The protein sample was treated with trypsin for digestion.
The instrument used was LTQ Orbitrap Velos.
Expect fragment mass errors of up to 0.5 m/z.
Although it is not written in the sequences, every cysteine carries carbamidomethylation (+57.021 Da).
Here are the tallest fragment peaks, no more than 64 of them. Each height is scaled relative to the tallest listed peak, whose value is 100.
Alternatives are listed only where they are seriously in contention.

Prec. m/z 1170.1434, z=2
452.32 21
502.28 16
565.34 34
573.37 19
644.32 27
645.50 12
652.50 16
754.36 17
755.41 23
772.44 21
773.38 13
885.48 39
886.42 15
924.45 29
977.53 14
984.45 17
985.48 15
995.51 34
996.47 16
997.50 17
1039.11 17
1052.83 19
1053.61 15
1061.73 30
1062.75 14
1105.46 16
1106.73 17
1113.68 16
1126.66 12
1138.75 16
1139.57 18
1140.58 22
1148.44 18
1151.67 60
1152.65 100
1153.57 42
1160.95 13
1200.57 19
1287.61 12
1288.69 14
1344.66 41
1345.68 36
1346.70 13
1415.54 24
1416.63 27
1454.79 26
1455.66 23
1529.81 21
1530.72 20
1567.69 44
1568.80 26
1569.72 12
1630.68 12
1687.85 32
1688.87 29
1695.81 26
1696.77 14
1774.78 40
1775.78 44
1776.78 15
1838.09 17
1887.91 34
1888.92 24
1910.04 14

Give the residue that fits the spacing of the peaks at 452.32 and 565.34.
For a gap of 113.02, the match is leucine or isoleucine (L/I), with residue mass 113.08.

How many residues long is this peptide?
It has 24 residues.

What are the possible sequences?
KPLIISGTNAGSSEVIQAAANVAK, 99%

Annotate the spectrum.
452.32 = b4 | 502.28 = y5 | 565.34 = b5 | 573.37 = y6 | 644.32 = y7 | 645.50 = y7 isotope | 652.50 = b6 | 754.36 = y8-H2O | 755.41 = y8-NH3 | 772.44 = y8 | 773.38 = y8 isotope | 885.48 = y9 | 886.42 = y9 isotope | 924.45 = b9 | 977.53 = b10-H2O | 984.45 = y10 | 995.51 = b10 | 996.47 = b10 isotope | 1061.73 = b22++ | 1113.68 = y11 | 1139.57 = b12 | 1160.95 = parent-H2O++ | 1200.57 = y12 | 1287.61 = y13 | 1344.66 = y14 | 1345.68 = y14 isotope | 1415.54 = y15 | 1454.79 = b15 | 1455.66 = b15 isotope | 1529.81 = y16 | 1530.72 = y16 isotope | 1567.69 = b16 | 1568.80 = b16 isotope | 1630.68 = y17 | 1687.85 = y18 | 1688.87 = y18 isotope | 1695.81 = b17 | 1696.77 = b17 isotope | 1774.78 = y19 | 1775.78 = y19 isotope | 1838.09 = b19 | 1887.91 = y20 | 1888.92 = y20 isotope